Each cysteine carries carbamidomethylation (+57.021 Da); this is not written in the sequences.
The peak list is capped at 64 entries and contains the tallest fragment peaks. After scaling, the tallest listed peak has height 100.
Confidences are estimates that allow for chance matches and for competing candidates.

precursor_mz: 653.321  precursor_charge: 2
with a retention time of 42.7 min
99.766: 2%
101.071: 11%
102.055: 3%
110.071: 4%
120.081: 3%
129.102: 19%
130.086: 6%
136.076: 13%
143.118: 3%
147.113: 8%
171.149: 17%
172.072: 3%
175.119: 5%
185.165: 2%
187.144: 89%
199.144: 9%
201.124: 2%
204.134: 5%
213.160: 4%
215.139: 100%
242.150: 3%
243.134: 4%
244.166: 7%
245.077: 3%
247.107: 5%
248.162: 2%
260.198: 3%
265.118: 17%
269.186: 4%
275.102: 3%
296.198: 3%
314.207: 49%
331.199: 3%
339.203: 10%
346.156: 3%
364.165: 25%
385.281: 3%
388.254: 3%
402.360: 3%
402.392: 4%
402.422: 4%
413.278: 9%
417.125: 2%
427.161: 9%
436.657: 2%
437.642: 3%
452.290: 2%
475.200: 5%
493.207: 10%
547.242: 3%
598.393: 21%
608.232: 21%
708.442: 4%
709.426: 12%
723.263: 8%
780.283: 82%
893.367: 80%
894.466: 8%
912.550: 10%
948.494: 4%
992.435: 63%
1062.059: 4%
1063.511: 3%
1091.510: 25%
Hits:
* TLVVLGDDECGK, probability 99%
Mods: only the fixed ones
Molecular formula: C54H92N14O21S
Calculated monoisotopic mass: 1304.6282 Da
Intensity explained: 76%
Cleavages seen: 10 of 11
Source protein: Dynein light intermediate chain (A0A3Q0KLQ5)
Protein's organism: Schistosoma mansoni
Observed mass: 1304.627 Da
Order not shown by the fragments: T1-L2
Labelled peaks:
99.766: 2% = unassigned
101.071: 11% = unassigned
102.055: 3% = immonium E
110.071: 4% = unassigned
120.081: 3% = unassigned
129.102: 19% = y1-H2O
130.086: 6% = y1-NH3
136.076: 13% = unassigned
143.118: 3% = unassigned
147.113: 8% = y1
171.149: 17% = internal VV-CO
172.072: 3% = unassigned
175.119: 5% = unassigned
185.165: 2% = internal LV-CO
187.144: 89% = a2
199.144: 9% = internal VV
201.124: 2% = unassigned
204.134: 5% = y2
213.160: 4% = internal LV
215.139: 100% = b2
242.150: 3% = unassigned
243.134: 4% = unassigned
244.166: 7% = unassigned
245.077: 3% = internal DE
247.107: 5% = unassigned
248.162: 2% = unassigned
260.198: 3% = unassigned
265.118: 17% = unassigned
269.186: 4% = unassigned
275.102: 3% = unassigned
296.198: 3% = b3-H2O
314.207: 49% = b3
331.199: 3% = unassigned
339.203: 10% = unassigned
346.156: 3% = y3-H2O
364.165: 25% = y3
385.281: 3% = a4
388.254: 3% = unassigned
402.360: 3% = unassigned
402.392: 4% = unassigned
402.422: 4% = unassigned
413.278: 9% = b4
417.125: 2% = internal GDDE
427.161: 9% = unassigned
436.657: 2% = unassigned
437.642: 3% = unassigned
452.290: 2% = unassigned
475.200: 5% = y4-H2O
493.207: 10% = y4
547.242: 3% = unassigned
598.393: 21% = unassigned
608.232: 21% = y5
708.442: 4% = unassigned
709.426: 12% = unassigned
723.263: 8% = y6
780.283: 82% = y7
893.367: 80% = y8
894.466: 8% = unassigned
912.550: 10% = unassigned
948.494: 4% = unassigned
992.435: 63% = y9
1062.059: 4% = unassigned
1063.511: 3% = unassigned
1091.510: 25% = y10

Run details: organism=Schistosoma mansoni. Sample details: material: esophageal fragment; time: adult, 45 days after mouse infection. Proteolytic enzyme: trypsin.